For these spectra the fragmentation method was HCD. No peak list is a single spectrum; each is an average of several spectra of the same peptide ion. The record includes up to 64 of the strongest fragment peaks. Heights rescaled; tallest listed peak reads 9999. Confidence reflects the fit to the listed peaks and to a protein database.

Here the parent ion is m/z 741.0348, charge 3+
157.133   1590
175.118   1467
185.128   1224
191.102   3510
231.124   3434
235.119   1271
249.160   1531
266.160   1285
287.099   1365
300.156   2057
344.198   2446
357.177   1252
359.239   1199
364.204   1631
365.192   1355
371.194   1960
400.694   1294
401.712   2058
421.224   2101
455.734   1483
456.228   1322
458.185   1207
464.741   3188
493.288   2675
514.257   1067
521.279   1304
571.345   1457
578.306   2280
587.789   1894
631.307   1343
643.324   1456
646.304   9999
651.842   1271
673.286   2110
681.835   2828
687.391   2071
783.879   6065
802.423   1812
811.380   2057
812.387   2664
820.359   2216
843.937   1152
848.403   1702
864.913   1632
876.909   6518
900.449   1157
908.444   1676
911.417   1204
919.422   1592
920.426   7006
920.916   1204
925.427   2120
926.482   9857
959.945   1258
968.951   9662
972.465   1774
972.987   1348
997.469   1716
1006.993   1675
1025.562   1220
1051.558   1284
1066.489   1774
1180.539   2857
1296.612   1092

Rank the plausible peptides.
KHNLPHNSLNFVFHGGSGSTA
How sure: confident, 99%

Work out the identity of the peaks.
191.102 = y2, 673.286 = y8, 820.359 = y9, 919.422 = y10, 1066.489 = y11, 1180.539 = y12, 864.913 = y17^2, 266.160 = b2, 493.288 = b4, 364.204 = b6^2, 421.224 = b7^2, 464.741 = b8^2, 521.279 = b9^2, 578.306 = b10^2, 651.842 = b11^2, 900.449 = b16^2, 972.465 = b18^2, 681.835 = y14-H2O^2, 455.734 = b8-H2O^2, 456.228 = b8-NH3^2, 643.324 = b11-NH3^2, 1006.993 = b19-H2O^2, 365.192 = int HNL

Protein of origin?
Fructose-bisphosphate aldolase class 2 (fbaA, P0AB71), residues 252 to 272.

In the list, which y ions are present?
y2, y8, y9, y10, y11, y12 and y17.

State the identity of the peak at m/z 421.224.
Peak at m/z 421.224, assigned b7^2: the first 7 residues (KHNLPHN), charge 2+.

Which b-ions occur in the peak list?
b2, b4, b6, b7, b8, b9, b10, b11, b16 and b18.